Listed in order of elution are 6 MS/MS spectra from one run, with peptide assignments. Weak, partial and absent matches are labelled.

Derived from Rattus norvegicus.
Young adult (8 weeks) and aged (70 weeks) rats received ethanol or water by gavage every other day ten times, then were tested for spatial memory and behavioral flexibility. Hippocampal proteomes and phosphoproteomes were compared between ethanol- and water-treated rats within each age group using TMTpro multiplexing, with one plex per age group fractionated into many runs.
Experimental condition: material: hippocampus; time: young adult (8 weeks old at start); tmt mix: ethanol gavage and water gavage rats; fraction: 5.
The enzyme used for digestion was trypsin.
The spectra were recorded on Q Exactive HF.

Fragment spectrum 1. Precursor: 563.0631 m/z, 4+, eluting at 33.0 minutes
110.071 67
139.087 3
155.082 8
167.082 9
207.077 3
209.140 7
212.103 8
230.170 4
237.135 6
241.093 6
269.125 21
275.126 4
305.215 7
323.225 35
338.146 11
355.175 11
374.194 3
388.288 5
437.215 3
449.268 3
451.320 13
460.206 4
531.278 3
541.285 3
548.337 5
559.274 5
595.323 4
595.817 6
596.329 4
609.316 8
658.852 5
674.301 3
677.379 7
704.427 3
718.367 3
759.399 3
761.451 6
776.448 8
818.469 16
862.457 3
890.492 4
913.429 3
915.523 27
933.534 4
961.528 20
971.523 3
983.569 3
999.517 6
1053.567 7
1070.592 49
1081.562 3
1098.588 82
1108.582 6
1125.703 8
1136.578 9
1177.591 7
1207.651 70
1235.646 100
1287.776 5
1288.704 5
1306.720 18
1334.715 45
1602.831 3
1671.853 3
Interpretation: [TMTpro]-VGSLDNAHHVPGGGN[Ammonia-loss]VK[TMTpro]
Assignment confidence: moderate, 70%
Measured neutral mass: 2248.223 Da
Assigned peaks: 1235.65 [b(9)]; 1098.59 [b(8)]; 1207.65 [a(9)]; 110.07 [immonium H]; 1070.59 [a(8)]; 1334.72 [b(10)]; 915.52 [y(7)]; 269.13 [internal PGGG]; 961.53 [b(7)]; 1306.72 [a(10)]; 818.47 [y(6)]; 451.32 [y(1)]; 155.08 [internal PG]; 609.32 [b(9)-H2O 2+]; 776.45 [b(5)]; 212.10 [internal PGG]; 209.14 [internal HV-CO]; 305.22 [tag ion]; 761.45 [y(5)]; 237.14 [internal HV]; 548.34 [b(3)]; 658.85 [b(10)-H2O 2+]; 1288.70 [y(10)]; 890.49 [b(6)]; 275.13 [internal HH]; 933.53 [a(7)]; 460.21 [internal NAHH]; 1602.83 [b(14)]; 541.29 [b(8)-NH3 2+]; 374.19 [internal HHV]; 1081.56 [b(8)-NH3]; 704.43 [y(4)]

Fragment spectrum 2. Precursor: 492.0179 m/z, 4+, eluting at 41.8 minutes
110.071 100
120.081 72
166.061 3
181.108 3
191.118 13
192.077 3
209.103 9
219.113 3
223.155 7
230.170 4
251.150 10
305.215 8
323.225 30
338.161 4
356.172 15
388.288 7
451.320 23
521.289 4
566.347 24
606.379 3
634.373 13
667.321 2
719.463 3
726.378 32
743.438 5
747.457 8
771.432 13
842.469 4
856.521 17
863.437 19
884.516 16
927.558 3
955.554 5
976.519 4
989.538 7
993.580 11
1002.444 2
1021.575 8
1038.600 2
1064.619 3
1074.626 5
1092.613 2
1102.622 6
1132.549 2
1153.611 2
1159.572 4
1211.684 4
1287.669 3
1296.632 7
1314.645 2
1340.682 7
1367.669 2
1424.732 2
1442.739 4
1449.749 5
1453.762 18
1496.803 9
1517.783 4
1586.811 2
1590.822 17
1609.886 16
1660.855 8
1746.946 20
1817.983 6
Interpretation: [TMTpro]-FAHLSELHC[Carbamidomethyl]DK[TMTpro]
Assignment confidence: very high, 99%
Modified residues: a TMTpro tag on the N-terminus, carbamidomethylation on C9 and a TMTpro tag on K11
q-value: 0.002
Measured neutral mass: 1964.042 Da
Assigned peaks: 110.07 [immonium H]; 120.08 [immonium F]; 726.38 [y(3)]; 566.35 [y(2)]; 451.32 [y(1)]; 863.44 [y(4)]; 251.15 [internal HL]; 209.10 [internal AH]; 305.22 [tag ion]; 223.16 [internal HL-CO]; 989.54 [b(6)]; 1102.62 [b(7)]; 1074.63 [a(7)]; 1442.74 [y(9)]; 976.52 [y(5)]; 1287.67 [y(8)-H2O]; 181.11 [internal AH-CO]; 1424.73 [y(9)-H2O]

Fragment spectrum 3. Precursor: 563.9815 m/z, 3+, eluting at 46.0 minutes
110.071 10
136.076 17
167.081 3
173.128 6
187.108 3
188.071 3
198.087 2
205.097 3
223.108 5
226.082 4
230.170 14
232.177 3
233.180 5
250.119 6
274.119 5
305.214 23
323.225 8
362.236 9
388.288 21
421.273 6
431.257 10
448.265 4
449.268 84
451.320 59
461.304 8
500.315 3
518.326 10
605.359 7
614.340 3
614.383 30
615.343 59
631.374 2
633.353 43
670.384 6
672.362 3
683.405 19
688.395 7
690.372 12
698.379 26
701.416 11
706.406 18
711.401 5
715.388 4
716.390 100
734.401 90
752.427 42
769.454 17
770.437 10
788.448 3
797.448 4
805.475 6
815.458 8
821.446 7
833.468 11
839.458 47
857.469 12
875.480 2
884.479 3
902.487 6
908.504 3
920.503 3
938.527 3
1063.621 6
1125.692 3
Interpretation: [TMTpro]-GSPSTVS[Dehydrated]SSYK[TMTpro]
Assignment confidence: low, 50%
Alternatives: [TMTpro]-GSPST[Dehydrated]VSSSYK[TMTpro] - very low, 20%; [TMTpro]-GSPSTVSS[Dehydrated]SYK[TMTpro] - very low, 10%; [TMTpro]-GSPSTVSSS[Dehydrated]YK[TMTpro] - very low, 5%
Measured neutral mass: 1688.923 Da
Assigned peaks, taking the likeliest candidate: 716.39 [b(5)-H2O]; 734.40 [b(5)]; 449.27 [b(2)]; 451.32 [y(1)]; 615.34 [b(4)-H2O]; 839.46 [y(5)-H2O]; 633.35 [b(4)]; 614.38 [y(2)]; 305.21 [tag ion]; 683.41 [y(3)-H2O]; 706.41 [a(5)]; 136.08 [immonium Y]; 857.47 [y(5)]; 833.47 [b(6)]; 701.42 [y(3)]; 770.44 [y(4)-H2O]; 431.26 [b(2)-H2O]; 518.33 [a(3)]; 362.24 [b(1)]; 815.46 [b(6)-H2O]; 605.36 [a(4)]; 805.48 [a(6)]; 421.27 [a(2)]; 902.49 [b(7)]; 788.45 [y(4)]; 884.48 [b(7)-H2O]; 938.53 [y(6)-H2O]

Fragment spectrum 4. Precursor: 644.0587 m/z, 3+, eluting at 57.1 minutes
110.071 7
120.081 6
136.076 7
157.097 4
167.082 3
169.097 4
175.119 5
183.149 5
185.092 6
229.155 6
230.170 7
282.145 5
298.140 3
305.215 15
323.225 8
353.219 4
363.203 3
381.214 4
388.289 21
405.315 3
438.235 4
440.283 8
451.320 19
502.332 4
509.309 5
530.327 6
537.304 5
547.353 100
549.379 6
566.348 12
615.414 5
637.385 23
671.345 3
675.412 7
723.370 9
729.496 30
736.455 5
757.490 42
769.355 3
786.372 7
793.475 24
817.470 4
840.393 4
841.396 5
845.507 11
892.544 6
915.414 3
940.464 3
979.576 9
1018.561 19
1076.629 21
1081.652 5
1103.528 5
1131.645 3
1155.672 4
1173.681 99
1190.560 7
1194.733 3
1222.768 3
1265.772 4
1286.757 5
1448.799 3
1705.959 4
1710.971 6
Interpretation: K[TMTpro]NPLPPSVGVADK[TMTpro]
Assignment confidence: moderate, 65%
Alternatives: [TMTpro]-KNPLPPSVGVADK[TMTpro] - very low, 30%
Measured neutral mass: 1929.154 Da
Assigned peaks, taking the likeliest candidate: 547.35 [b(2)]; 1173.68 [y(9)]; 757.49 [b(4)]; 729.50 [a(4)]; 793.48 [y(5)]; 637.39 [y(3)]; 1076.63 [y(8)]; 451.32 [y(1)]; 305.22 [tag ion]; 566.35 [y(2)]; 979.58 [y(7)]; 530.33 [b(2)-NH3]; 892.54 [y(6)]; 185.09 [internal PS]; 282.15 [internal PPS]; 736.46 [y(4)]; 1286.76 [y(10)]; 537.30 [internal PPSVGV]; 381.21 [internal PPSV]; 438.24 [internal PPSVG]; 1155.67 [y(9)-H2O]; 157.10 [internal VG]; 167.08 [internal PS-H2O]; 405.32 [a(1)]

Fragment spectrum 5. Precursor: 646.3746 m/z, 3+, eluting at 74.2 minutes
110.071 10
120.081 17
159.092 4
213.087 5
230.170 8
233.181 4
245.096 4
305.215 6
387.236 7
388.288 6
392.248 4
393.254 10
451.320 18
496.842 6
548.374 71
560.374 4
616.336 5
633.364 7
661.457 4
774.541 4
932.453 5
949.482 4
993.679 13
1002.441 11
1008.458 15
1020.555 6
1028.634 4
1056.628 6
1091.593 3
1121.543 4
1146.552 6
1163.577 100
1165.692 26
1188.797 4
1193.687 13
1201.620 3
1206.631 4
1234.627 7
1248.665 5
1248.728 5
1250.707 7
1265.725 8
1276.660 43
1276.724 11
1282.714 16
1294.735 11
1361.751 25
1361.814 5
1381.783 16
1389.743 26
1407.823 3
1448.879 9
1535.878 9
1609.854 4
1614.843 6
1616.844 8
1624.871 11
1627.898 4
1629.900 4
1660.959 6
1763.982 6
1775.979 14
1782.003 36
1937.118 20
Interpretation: [TMTpro]-GRDW[Oxidation]NVDLIPK[TMTpro]
Assignment confidence: moderate, 75%
Measured neutral mass: 1936.102 Da
Assigned peaks: 1163.58 [b(7)]; 548.37 [y(2)]; 1276.66 [b(8)]; 1389.74 [b(9)]; 1361.75 [a(9)]; 1937.12 [p]; 451.32 [y(1)]; 633.36 [b(3)]; 305.22 [tag ion]; 1146.55 [b(7)-NH3]; 616.34 [b(3)-NH3]; 1248.67 [a(8)]; 932.45 [b(5)-NH3]; 949.48 [b(5)]; 661.46 [y(3)]; 774.54 [y(4)]; 159.09 [immonium W]

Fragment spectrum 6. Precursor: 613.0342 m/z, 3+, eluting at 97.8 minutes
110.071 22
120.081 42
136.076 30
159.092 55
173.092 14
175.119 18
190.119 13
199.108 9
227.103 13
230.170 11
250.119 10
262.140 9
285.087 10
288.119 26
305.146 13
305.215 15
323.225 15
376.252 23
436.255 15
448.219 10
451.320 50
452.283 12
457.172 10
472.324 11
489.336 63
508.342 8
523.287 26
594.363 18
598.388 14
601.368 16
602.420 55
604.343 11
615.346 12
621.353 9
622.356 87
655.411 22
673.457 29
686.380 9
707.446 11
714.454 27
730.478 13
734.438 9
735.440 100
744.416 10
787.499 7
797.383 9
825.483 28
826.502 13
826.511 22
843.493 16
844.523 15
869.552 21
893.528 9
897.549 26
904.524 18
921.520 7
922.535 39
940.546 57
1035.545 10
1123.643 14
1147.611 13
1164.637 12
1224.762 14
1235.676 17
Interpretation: not identified
Measured neutral mass: 1836.081 Da